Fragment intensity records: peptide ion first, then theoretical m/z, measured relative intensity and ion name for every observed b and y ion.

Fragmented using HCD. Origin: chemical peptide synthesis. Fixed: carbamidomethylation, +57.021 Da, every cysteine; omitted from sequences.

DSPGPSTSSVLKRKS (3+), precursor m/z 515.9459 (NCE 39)
106.050 12 y1
203.066 15 b2
234.145 6 y2
259.674 1 y4(2+)
300.119 1 b3
316.216 6 y5(2+)
365.750 3 y6(2+)
390.246 12 y3
409.266 3 y7(2+)
452.782 7 y8(2+)
503.306 19 y9(2+)
518.341 25 y4
546.822 25 y10(2+)
595.349 62 y11(2+)
623.859 100 y12(2+)
631.425 34 y5
672.386 25 y13(2+)
730.493 15 y6
817.525 21 y7
904.557 25 y8
1005.605 15 y9
1092.637 18 y10
1189.690 2 y11
1246.711 3 y12

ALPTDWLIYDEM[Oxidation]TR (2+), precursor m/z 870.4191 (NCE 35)
175.119 38 y1
185.128 22 b2
276.167 18 y2
282.181 4 b3
423.202 14 y3
472.213 96 y7(2+)
498.256 5 b5
552.245 53 y4
667.272 37 y5
684.335 15 b6
797.419 4 b7
830.335 100 y6
943.419 73 y7
1056.503 33 y8
1242.582 9 y9
1357.609 5 y10

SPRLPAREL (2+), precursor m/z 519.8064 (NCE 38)
132.102 16 y1
185.092 11 b2
276.169 3 b5(2+)
293.171 2 y5(2+)
311.687 2 b6(2+)
341.193 19 b3
389.738 24 b7(2+)
417.246 5 y3
427.764 4 y7(2+)
454.277 24 b4
476.290 12 y8(2+)
488.283 3 y4
585.336 100 y5
622.367 19 b6
698.420 47 y6

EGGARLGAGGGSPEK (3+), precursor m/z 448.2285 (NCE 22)
147.113 4 y1
187.071 1 b2
230.624 2 y4(2+)
259.134 2 y5(2+)
287.645 9 y6(2+)
316.156 45 y7(2+)
351.674 18 y8(2+)
373.208 21 y3
380.185 3 y9(2+)
436.727 3 y10(2+)
442.223 9 b11(2+)
460.240 9 y4
514.778 14 y11(2+)
517.262 32 y5
550.296 5 y12(2+)
574.283 42 y6
578.807 20 y13(2+)
607.318 16 y14(2+)
631.305 100 y7
702.342 20 y8
712.374 1 b8
759.363 18 y9
872.447 2 y10